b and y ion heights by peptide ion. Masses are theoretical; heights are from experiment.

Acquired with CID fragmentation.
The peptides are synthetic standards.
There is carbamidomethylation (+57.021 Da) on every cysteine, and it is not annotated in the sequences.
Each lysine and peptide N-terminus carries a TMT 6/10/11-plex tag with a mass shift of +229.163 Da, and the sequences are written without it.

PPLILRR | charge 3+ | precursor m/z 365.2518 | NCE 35
166.11 1 y2++
175.12 70 y1+
222.66 11 y3++
279.20 20 y4++
327.22 25 b1+
331.22 13 y2+
335.74 1 y5++
384.27 15 y6++
424.28 5 b2+
444.30 42 y3+
460.32 88 b6++
537.36 100 b3+
557.39 15 y4+
650.44 26 b4+
670.47 2 y5+
763.53 12 b5+
767.53 6 y6+

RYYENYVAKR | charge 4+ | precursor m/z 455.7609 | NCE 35
175.12 14 y1+
193.64 5 b1++
266.69 1 y2++
275.17 1 b2++
302.21 7 y3++
327.20 1 y6+++
351.74 12 y4++
356.70 4 b3++
370.22 2 y7+++
386.27 3 b1+
421.22 11 b4++
424.57 1 y8+++
433.28 20 y5++
478.25 34 b5++
490.30 42 y6++
532.38 18 y2+
549.33 100 b2+
554.82 93 y7++
559.78 26 b6++
603.41 3 y3+
609.31 11 b7++
636.35 9 y8++
644.83 12 b8++
717.88 4 y9++
955.48 1 b5+

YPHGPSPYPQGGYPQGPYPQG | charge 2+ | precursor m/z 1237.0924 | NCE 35
393.23 6 b1+
464.21 1 y4+
561.27 4 y5+
618.29 13 y6+
627.35 14 b3+
684.37 5 b4+
705.85 1 b11++
734.36 2 b12++
746.35 1 y7+
781.42 1 b5+
815.90 10 b13++
843.40 67 y8+
868.45 9 b6+
928.45 16 b15++
956.96 14 b16++
1005.49 4 b17++
1006.46 9 y9+
1040.98 7 y20++
1063.48 3 y10+
1087.02 55 b18++
1120.51 5 y11+
1128.57 46 b8+
1135.55 3 b19++
1199.58 38 b20++
1345.62 27 y13+
1353.68 16 b10+
1410.70 9 b11+
1467.72 10 b12+
1605.73 6 y15+
1630.79 100 b13+
1727.84 1 b14+
1789.82 2 y17+
1846.84 9 y18+
1855.90 23 b15+
1912.92 9 b16+

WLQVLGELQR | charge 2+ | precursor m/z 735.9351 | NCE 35
303.18 2 y2+
416.25 63 b1+
528.31 2 y9++
529.33 30 b2+
545.30 3 y4+
602.33 25 y5+
657.39 47 b3+
715.41 33 y6+
756.46 44 b4+
814.48 24 y7+
869.54 38 b5+
926.57 15 b6+
942.54 40 y8+
1055.61 100 b7+
1168.69 15 b8+
1296.75 11 b9+

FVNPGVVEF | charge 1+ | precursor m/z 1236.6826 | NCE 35
377.24 10 b1+
476.31 24 b2+
590.35 83 b3+
647.34 19 y6+
687.40 7 b4+
744.42 36 b5+
761.38 5 y7+
843.49 100 b6+
860.45 1 y8+
942.56 85 b7+
1071.60 85 b8+